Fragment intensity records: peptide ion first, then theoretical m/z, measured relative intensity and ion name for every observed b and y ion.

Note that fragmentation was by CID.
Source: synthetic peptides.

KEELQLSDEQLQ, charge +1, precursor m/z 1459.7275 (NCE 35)
628.33 -> I=11 b5
741.41 -> I=42 b6
828.45 -> I=16 b7
832.40 -> I=11 y7
943.47 -> I=79 b8
960.46 -> I=11 y8
1072.52 -> I=42 b9
1073.55 -> I=100 y9
1200.57 -> I=32 b10
1202.59 -> I=16 y10
1313.66 -> I=68 b11
1331.63 -> I=5 y11

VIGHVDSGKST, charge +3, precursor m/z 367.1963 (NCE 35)
213.16 -> I=6 b2
311.17 -> I=1 b6++
354.69 -> I=1 b7++
407.24 -> I=1 b4
444.21 -> I=100 y9++
447.25 -> I=1 b9++
479.25 -> I=2 y5
500.76 -> I=22 y10++
594.27 -> I=2 y6
693.34 -> I=1 y7

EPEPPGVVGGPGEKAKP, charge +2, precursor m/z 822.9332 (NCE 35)
244.17 -> I=1 y2
315.20 -> I=2 y3
356.15 -> I=1 b3
443.30 -> I=4 y4
453.20 -> I=1 b4
572.34 -> I=2 y5
596.84 -> I=9 y13++
607.27 -> I=2 b6
629.36 -> I=1 y6
645.36 -> I=100 y14++
701.35 -> I=15 b15++
706.34 -> I=3 b7
709.89 -> I=11 y15++
726.41 -> I=11 y7
758.41 -> I=12 y16++
765.40 -> I=39 b16++
783.44 -> I=5 y8
805.41 -> I=37 b8
840.46 -> I=9 y9
939.53 -> I=11 y10
1038.59 -> I=2 y11
1192.67 -> I=2 y13
1289.72 -> I=6 y14

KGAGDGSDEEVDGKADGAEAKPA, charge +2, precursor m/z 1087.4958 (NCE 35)
386.24 -> I=1 y4
429.21 -> I=7 b5
515.28 -> I=1 y5
643.34 -> I=13 y7
688.29 -> I=10 b8
758.37 -> I=1 y8
817.33 -> I=3 b9
829.41 -> I=6 y9
830.36 -> I=1 b18++
873.39 -> I=1 y18++
894.88 -> I=5 b19++
930.40 -> I=12 b20++
946.37 -> I=5 b10
959.42 -> I=2 y20++
994.45 -> I=100 b21++
1014.52 -> I=28 y11
1023.45 -> I=11 y22++
1042.97 -> I=4 b22++
1045.44 -> I=8 b11
1129.55 -> I=3 y12
1160.47 -> I=35 b12
1217.49 -> I=1 b13
1228.62 -> I=3 y13
1345.59 -> I=5 b14
1357.66 -> I=1 y14
1416.62 -> I=2 b15
1486.70 -> I=5 y15
1531.65 -> I=21 b16
1659.71 -> I=2 b18
1745.78 -> I=7 y18
1788.75 -> I=4 b19
1859.79 -> I=2 b20
1860.81 -> I=1 y19

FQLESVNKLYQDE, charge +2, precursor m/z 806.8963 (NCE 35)
263.09 -> I=2 y2
276.13 -> I=5 b2
389.22 -> I=3 b3
391.15 -> I=9 y3
518.26 -> I=3 b4
554.21 -> I=11 y4
605.29 -> I=2 b5
611.83 -> I=3 b10++
612.79 -> I=2 y10++
667.29 -> I=11 y5
669.33 -> I=8 y11++
675.86 -> I=8 b11++
704.36 -> I=5 b6
733.37 -> I=100 b12++
795.39 -> I=3 y6
818.40 -> I=2 b7
909.43 -> I=11 y7
946.50 -> I=5 b8
1008.50 -> I=4 y8
1059.58 -> I=22 b9
1095.53 -> I=8 y9
1222.65 -> I=22 b10
1224.57 -> I=15 y10
1337.66 -> I=8 y11
1350.71 -> I=5 b11

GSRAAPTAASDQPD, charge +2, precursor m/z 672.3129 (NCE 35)
231.10 -> I=31 y2
301.16 -> I=2 b3
359.16 -> I=4 y3
372.20 -> I=4 b4
392.21 -> I=2 b9++
435.73 -> I=2 b10++
443.24 -> I=28 b5
474.18 -> I=4 y4
493.24 -> I=7 b11++
540.29 -> I=2 b6
557.27 -> I=28 b12++
561.22 -> I=14 y5
600.29 -> I=3 y12++
605.79 -> I=17 b13++
632.25 -> I=14 y6
641.34 -> I=11 b7
703.29 -> I=3 y7
712.37 -> I=14 b8
783.41 -> I=32 b9
870.44 -> I=10 b10
901.39 -> I=25 y9
972.43 -> I=3 y10
985.47 -> I=14 b11
1043.46 -> I=2 y11
1113.53 -> I=100 b12

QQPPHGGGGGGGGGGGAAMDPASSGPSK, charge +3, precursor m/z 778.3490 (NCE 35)
257.12 -> I=6 b2
331.20 -> I=4 y3
354.18 -> I=2 b3
365.69 -> I=4 y8++
380.18 -> I=1 b8++
388.22 -> I=7 y4
423.20 -> I=3 y9++
475.25 -> I=8 y5
488.72 -> I=4 y10++
522.73 -> I=2 b13++
524.24 -> I=8 y11++
551.24 -> I=13 b14++
559.76 -> I=5 y12++
562.28 -> I=14 y6
579.76 -> I=8 b15++
588.29 -> I=9 b5
608.27 -> I=9 b16++
616.78 -> I=7 y14++
633.32 -> I=4 y7
643.78 -> I=44 b17++
645.31 -> I=5 b6
673.80 -> I=15 y16++
679.30 -> I=43 b18++
702.33 -> I=4 b7
730.37 -> I=100 y8
744.82 -> I=35 b19++
759.34 -> I=4 y19++
759.35 -> I=3 b8
787.85 -> I=5 y20++
802.34 -> I=20 b20++
816.37 -> I=3 b9
845.40 -> I=87 y9
850.86 -> I=4 b21++
873.40 -> I=14 b10
886.38 -> I=5 b22++
930.42 -> I=10 b11
941.91 -> I=6 y24++
973.41 -> I=4 b24++
976.44 -> I=91 y10
990.43 -> I=4 y25++
1001.92 -> I=2 b25++
1038.96 -> I=73 y26++
1044.46 -> I=6 b13
1047.48 -> I=82 y11
1050.45 -> I=2 b26++
1093.97 -> I=3 b27++
1101.48 -> I=4 b14
1118.51 -> I=13 y12
1158.50 -> I=2 b15
1175.54 -> I=9 y13
1215.53 -> I=1 b16
1232.56 -> I=7 y14
1286.56 -> I=1 b17
1289.58 -> I=2 y15